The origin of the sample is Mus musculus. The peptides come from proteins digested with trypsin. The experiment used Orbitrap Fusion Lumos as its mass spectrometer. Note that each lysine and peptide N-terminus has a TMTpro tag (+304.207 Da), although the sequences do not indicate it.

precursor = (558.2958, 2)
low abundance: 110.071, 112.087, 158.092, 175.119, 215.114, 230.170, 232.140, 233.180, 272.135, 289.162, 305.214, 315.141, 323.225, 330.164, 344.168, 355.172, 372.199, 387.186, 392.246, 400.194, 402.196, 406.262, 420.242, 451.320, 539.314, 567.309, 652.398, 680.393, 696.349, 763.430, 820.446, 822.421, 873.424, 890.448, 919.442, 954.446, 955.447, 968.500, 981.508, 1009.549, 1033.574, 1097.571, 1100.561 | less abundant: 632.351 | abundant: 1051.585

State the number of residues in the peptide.
Residue count: 7.

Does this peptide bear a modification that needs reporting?
Yes, the peptide has oxidation on M4.

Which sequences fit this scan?
DFLM[Oxidation]GGR
Reliability: 99%

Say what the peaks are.
ion	m/z
y1	175.119
y2	232.140
y3	289.162
y6	696.349
b1	420.242
b2	567.309
b3	680.393
y1-NH3	158.092
y2-NH3	215.114
y3-NH3	272.135
y4-CH4SO	372.199
y6-CH4SO	632.351
b4-CH4SO	763.430
b5-CH4SO	820.446
a1	392.246
a2	539.314
a3	652.398
R-NH3 immonium	112.087
cleaved tag	305.214

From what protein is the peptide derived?
Sodium-coupled monocarboxylate transporter 1 (Slc5a8, Q8BYF6), residues 44 to 50.

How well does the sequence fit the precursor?
The m/z calculates to 558.2956, so the error is +0.4 ppm.

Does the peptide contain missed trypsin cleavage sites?
No missed cleavages.